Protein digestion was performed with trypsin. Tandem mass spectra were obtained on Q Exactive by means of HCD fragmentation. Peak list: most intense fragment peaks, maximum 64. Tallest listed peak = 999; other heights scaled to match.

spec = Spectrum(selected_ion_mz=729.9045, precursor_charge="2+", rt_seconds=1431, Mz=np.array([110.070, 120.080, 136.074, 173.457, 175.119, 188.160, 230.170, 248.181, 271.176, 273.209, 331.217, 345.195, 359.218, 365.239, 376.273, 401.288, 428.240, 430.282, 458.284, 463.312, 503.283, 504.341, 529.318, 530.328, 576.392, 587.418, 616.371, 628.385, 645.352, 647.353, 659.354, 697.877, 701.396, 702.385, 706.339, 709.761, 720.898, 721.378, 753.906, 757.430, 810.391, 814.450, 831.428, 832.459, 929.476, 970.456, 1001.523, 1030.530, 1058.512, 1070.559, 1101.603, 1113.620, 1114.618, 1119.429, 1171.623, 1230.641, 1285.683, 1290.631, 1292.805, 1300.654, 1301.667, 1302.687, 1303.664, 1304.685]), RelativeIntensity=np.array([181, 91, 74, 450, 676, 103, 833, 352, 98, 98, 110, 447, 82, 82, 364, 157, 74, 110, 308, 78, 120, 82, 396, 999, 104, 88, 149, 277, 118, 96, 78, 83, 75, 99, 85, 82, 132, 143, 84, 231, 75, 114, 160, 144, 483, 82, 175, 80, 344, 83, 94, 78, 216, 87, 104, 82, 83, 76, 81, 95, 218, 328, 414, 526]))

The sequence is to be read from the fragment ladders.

Precursor (2+) at m/z 729.9045: neutral mass 1457.794 Da.

Starting from water plus a proton (19.018), the y series reads from the C-terminus:
y1 175.119: +156.101 = R
y3 401.288: +226.169 = a mass that would fit L/I + L/I
y4 530.328: +129.040 = E
y6 701.396: +171.068 = a gap (could be G + N, in either order)
y 1001.523: +300.127 = a gap (could be H + Y, or N + W, in either order)
y 1114.618: +113.095 = L/I
End of the y ladder to MH+: 344.18 = D with the terminal +229.16

The b ladder begins at 1.007 (a proton) and is read from the N-terminus:
b1 345.195: +344.188 = D with the terminal +229.16
b2 458.284: +113.089 = L/I
b3 529.318: +71.034 = A
b 929.476: +400.158 = an unresolved gap
b 1058.512: +129.036 = E
Between the last b ion and the whole peptide (MH+ - H2O): 382.28 = an unresolved gap

b 529.318 plus y 701.396 differs from the neutral mass plus two protons by 229.10 = a gap (could be Q + T, in either order)

The steps fix (tmt)-DLA[229.10 Da][171.068 Da]E[226.169 Da]R, where a mass stands for residues that they leave open. Mass does not tell L from I, so L stands for either.

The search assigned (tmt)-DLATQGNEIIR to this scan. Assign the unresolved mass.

TQ weighs 229.106, for the gap of 229.10.
GN weighs 171.064, for the gap of 171.068.
II weighs 226.168, for the gap of 226.169.
Calculated mass 1457.804 Da; observed 1457.794 Da.

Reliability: 0.90
Assignments: 175.119 (y1), 401.288 (y3), 530.328 (y4), 701.396 (y6), 1001.523 (y9), 1114.618 (y10), 345.195 (b1), 458.284 (b2), 529.318 (b3), 929.476 (b7), 1058.512 (b8), 1171.623 (b9), 271.176 (y2-NH3), 430.282 (a2), 1030.530 (a8), 720.898 (p-H2O^2), 230.170 (intact tag)